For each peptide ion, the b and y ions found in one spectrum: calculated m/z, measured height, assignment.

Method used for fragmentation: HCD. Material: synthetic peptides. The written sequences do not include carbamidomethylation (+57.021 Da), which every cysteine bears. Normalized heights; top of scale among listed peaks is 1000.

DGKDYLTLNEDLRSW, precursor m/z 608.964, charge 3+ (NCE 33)
```text
(173.056,19) [b2]
(205.097,806) [y1]
(290.124,8) [b5++]
(292.129,163) [y2]
(301.151,99) [b3]
(338.674,8) [y5++]
(346.666,17) [b6++]
(397.190,126) [b7++]
(416.178,235) [b4]
(448.230,326) [y3]
(453.732,17) [b8++]
(460.217,29) [y7++]
(516.759,10) [y8++]
(561.314,1000) [y4]
(567.283,15) [y9++]
(575.275,34) [b10++]
(579.241,357) [b5]
(676.341,649) [y5]
(692.325,385) [b6]
(767.381,15) [b13++]
(793.373,418) [b7]
(805.384,436) [y6]
(810.897,10) [b14++]
(906.457,85) [b8]
(919.427,779) [y7]
(1020.500,14) [b9]
(1032.511,115) [y8]
(1133.559,36) [y9]
```

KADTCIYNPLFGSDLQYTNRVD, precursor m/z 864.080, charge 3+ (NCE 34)
```text
(134.045,34) [y1]
(200.139,25) [b2]
(233.113,25) [y2]
(315.166,45) [b3]
(345.168,74) [b6++]
(389.214,117) [y3]
(426.700,91) [b7++]
(483.721,285) [b8++]
(503.257,165) [y4]
(532.247,189) [b9++]
(576.245,130) [b5]
(604.305,340) [y5]
(662.324,38) [b11++]
(689.329,521) [b6]
(767.368,572) [y6]
(852.392,284) [b7]
(895.427,324) [y7]
(966.435,1000) [b8]
(1008.511,258) [y8]
(1123.538,84) [y9]
(1176.572,172) [b10]
(1210.570,87) [y10]
(1267.591,291) [y11]
(1414.660,172) [y12]
```

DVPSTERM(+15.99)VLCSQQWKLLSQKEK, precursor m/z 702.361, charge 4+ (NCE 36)
```text
(147.113,1000) [y1]
(215.103,579) [b2]
(276.155,396) [y2]
(310.174,65) [y5++]
(312.155,71) [b3]
(404.250,202) [y3]
(487.306,121) [y8++]
(532.309,87) [y4]
(580.345,94) [y9++]
(619.341,345) [y5]
(732.425,337) [y6]
(751.920,112) [y12++]
(803.419,230) [y19+++]
(831.935,139) [y13++]
(832.430,803) [y20+++]
(845.509,506) [y7]
(864.781,731) [y21+++]
(888.477,126) [y14++]
(973.604,168) [y8]
(1159.683,115) [y9]
```

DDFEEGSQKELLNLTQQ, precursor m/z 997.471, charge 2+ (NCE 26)
```text
(147.076,878) [y1]
(231.061,76) [b2]
(275.135,1000) [y2]
(376.183,941) [y3]
(378.130,167) [b3]
(489.267,318) [y4]
(507.172,227) [b4]
(583.236,82) [b10++]
(603.310,376) [y5]
(636.215,229) [b5]
(639.778,165) [b11++]
(693.236,74) [b6]
(696.320,196) [b12++]
(716.394,149) [y6]
(753.341,508) [b13++]
(780.268,90) [b7]
(809.883,494) [b14++]
(860.407,311) [b15++]
(908.327,150) [b8]
(924.437,266) [b16++]
(1086.615,115) [y9]
(1165.464,265) [b10]
(1214.674,82) [y10]
(1278.548,465) [b11]
(1358.727,121) [y12]
(1391.633,374) [b12]
(1505.675,76) [b13]
```

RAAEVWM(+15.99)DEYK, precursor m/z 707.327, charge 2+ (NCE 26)
```text
(147.113,432) [y1]
(310.176,1000) [y2]
(428.225,161) [b4]
(430.708,65) [b7++]
(439.219,332) [y3]
(488.221,74) [b8++]
(527.294,306) [b5]
(552.743,108) [b9++]
(554.246,117) [y4]
(701.281,95) [y5]
(713.373,305) [b6]
(860.408,208) [b7]
(887.360,94) [y6]
(975.435,449) [b8]
(986.429,79) [y7]
(1104.478,895) [b9]
(1257.546,32) [y10]
(1267.541,402) [b10]
```

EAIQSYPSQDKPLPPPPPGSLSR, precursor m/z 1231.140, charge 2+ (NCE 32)
```text
(175.119,28) [y1]
(201.087,40) [b2]
(262.151,18) [y2]
(314.171,30) [b3]
(375.235,12) [y3]
(442.230,27) [b4]
(462.267,12) [y4]
(519.289,13) [y5]
(529.262,44) [b5]
(616.341,60) [y6]
(671.896,42) [y13++]
(692.325,35) [b6]
(713.394,164) [y7]
(789.378,8) [b7]
(793.438,33) [y15++]
(810.447,248) [y8]
(885.481,194) [y17++]
(907.500,290) [y9]
(967.013,52) [y18++]
(1004.552,1000) [y10]
(1010.529,47) [y19++]
(1074.558,32) [y20++]
(1117.636,34) [y11]
(1119.495,8) [b10]
(1131.100,27) [y21++]
(1166.618,8) [y22++]
(1214.689,394) [y12]
(1247.590,13) [b11]
(1342.784,117) [y13]
(1457.727,123) [b13]
(1554.780,21) [b14]
(1585.870,13) [y15]
(1651.833,12) [b15]
(1672.902,18) [y16]
(1748.885,9) [b16]
(1769.954,137) [y17]
(1933.018,13) [y18]
```

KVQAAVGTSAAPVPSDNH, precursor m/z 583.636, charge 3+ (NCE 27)
```text
(156.077,100) [y1]
(228.171,9) [b2]
(270.120,51) [y2]
(285.119,141) [y5++]
(327.700,15) [b7++]
(356.229,12) [b3]
(378.224,34) [b8++]
(383.180,216) [y7++]
(385.147,19) [y3]
(418.698,70) [y8++]
(421.740,36) [b9++]
(427.266,11) [b4]
(457.259,71) [b10++]
(472.179,27) [y4]
(492.777,61) [b11++]
(498.303,48) [b5]
(541.304,47) [b12++]
(569.231,1000) [y5]
(590.838,13) [b13++]
(597.372,94) [b6]
(654.393,39) [b7]
(668.300,57) [y6]
(755.441,60) [b8]
(765.353,786) [y7]
(836.390,75) [y8]
(842.473,101) [b9]
(907.427,21) [y9]
(913.510,182) [b10]
(984.547,244) [b11]
(1180.668,14) [b13]
```

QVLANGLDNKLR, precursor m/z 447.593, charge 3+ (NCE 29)
```text
(175.119,207) [y1]
(208.653,8) [y3++]
(228.134,83) [b2]
(265.674,204) [y4++]
(288.203,156) [y2]
(323.188,78) [y5++]
(341.218,11) [b3]
(379.730,67) [y6++]
(408.240,358) [y7++]
(412.255,6) [b4]
(416.298,74) [y3]
(465.262,741) [y8++]
(500.780,1000) [y9++]
(526.298,6) [b5]
(530.341,180) [y4]
(557.322,667) [y10++]
(583.320,13) [b6]
(583.830,6) [b11++]
(606.857,47) [y11++]
(645.368,405) [y5]
(758.452,47) [y6]
(815.473,120) [y7]
(929.516,79) [y8]
(1000.553,30) [y9]
```

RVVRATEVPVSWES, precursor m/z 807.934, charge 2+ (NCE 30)
```text
(406.741,86) [b7++]
(421.172,90) [y3]
(456.275,105) [b8++]
(504.801,44) [b9++]
(508.204,53) [y4]
(511.346,41) [b4]
(554.335,191) [b10++]
(597.851,289) [b11++]
(690.891,290) [b12++]
(704.325,274) [y6]
(755.412,1000) [b13++]
(803.393,49) [y7]
(812.474,96) [b7]
(911.542,121) [b8]
```

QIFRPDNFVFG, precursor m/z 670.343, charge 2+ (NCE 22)
```text
(223.108,1000) [y2]
(242.150,57) [b2]
(322.176,68) [y3]
(389.218,8) [b3]
(436.225,33) [b7++]
(469.245,16) [y4]
(509.759,779) [b8++]
(559.293,867) [b9++]
(583.287,19) [y5]
(632.827,332) [b10++]
(757.399,23) [b6]
(795.367,36) [y7]
(871.442,58) [b7]
(951.468,20) [y8]
(1018.510,339) [b8]
(1098.537,106) [y9]
(1117.579,996) [b9]
(1211.621,6) [y10]
```

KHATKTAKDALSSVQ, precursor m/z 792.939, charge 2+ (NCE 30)
```text
(147.076,473) [y1]
(246.145,204) [y2]
(266.161,249) [b2]
(337.198,162) [b3]
(438.246,88) [b4]
(566.341,51) [b5]
(583.338,162) [b11++]
(626.854,147) [b12++]
(670.370,310) [b13++]
(719.904,1000) [b14++]
(728.891,425) [y14++]
(847.452,63) [y8]
(918.489,50) [y9]
(981.548,94) [b9]
(1019.537,101) [y10]
(1165.669,208) [b11]
(1248.679,126) [y12]
(1252.701,66) [b12]
(1319.717,189) [y13]
```